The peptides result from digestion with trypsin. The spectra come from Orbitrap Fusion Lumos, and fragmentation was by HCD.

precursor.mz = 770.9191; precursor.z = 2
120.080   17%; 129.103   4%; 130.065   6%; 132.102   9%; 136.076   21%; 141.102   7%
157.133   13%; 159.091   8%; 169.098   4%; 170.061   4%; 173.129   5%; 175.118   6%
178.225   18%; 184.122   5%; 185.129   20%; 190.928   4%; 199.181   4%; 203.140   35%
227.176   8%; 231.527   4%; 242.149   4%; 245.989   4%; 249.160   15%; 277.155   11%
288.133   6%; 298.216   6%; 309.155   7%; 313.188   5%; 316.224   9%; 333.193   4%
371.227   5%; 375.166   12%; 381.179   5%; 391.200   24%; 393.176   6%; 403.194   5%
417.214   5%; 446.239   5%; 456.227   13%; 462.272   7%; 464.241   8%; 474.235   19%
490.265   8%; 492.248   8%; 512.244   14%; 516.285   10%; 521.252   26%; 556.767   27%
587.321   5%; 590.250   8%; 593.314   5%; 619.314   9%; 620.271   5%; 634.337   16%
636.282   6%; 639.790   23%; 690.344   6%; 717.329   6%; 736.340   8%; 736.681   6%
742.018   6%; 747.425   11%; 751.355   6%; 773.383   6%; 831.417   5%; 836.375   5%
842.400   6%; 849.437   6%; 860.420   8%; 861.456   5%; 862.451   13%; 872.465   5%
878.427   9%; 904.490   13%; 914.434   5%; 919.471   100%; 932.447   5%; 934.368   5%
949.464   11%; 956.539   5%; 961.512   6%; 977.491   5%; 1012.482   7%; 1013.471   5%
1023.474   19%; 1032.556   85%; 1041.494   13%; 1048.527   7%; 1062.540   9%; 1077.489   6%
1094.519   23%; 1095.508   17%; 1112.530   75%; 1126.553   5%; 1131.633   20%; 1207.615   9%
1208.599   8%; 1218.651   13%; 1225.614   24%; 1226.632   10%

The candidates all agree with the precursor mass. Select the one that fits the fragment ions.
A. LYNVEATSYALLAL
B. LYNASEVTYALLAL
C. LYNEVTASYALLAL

A
For the b and y ions, the match counts are 12 for A, 9 for B and 10 for C.

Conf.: 0.99
Peaks accounted for:
- y1+, 132.102
- y2+, 203.140
- y3+, 316.224
- b2+, 277.155
- b3+, 391.200
- b4+, 490.265
- b5+, 619.314
- b6+, 690.344
- b8+, 878.427
- b9+, 1041.494
- b10+, 1112.530
- b11+, 1225.614
- y2-H2O+, 185.129
- y3-H2O+, 298.216
- b7-H2O+, 773.383
- b8-H2O+, 860.420
- b9-H2O+, 1023.474
- b10-H2O+, 1094.519
- b10-NH3+, 1095.508
- b11-H2O+, 1207.615
- b11-NH3+, 1208.599
- a2+, 249.160
- a4+, 462.272
- immonium Y, 136.076